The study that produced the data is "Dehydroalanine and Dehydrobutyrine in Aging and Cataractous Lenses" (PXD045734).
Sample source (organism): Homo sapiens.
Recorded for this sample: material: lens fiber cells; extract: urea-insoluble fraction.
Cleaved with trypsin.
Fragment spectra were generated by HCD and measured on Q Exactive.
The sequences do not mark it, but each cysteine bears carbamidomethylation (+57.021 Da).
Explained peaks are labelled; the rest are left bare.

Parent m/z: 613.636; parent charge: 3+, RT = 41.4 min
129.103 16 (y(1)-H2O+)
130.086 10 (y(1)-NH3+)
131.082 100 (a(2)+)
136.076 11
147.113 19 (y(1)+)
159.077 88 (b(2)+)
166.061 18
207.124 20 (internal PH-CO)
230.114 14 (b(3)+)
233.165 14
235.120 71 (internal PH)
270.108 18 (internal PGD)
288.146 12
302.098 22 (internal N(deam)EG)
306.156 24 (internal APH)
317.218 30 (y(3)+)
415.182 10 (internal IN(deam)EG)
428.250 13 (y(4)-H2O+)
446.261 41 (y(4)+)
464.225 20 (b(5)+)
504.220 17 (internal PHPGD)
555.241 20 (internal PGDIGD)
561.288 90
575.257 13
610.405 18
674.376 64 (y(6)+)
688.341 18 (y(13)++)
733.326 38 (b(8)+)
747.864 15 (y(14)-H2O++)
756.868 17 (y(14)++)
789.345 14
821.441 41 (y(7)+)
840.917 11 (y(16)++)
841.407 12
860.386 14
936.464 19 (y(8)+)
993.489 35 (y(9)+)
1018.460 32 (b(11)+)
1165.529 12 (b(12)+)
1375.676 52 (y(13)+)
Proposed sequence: SAAPHPGDIGDFIN(deam)EGLK
Conf.: near certain
Mods: deamidation on N14
Molecular formula: C81H123N21O28
Matched intensity: 81%
Bonds covered: 12 of 17
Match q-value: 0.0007
Protein's organism: Homo sapiens
Residues the ladder does not order: S1-A2, P6-D8, I13-N14, G16-L17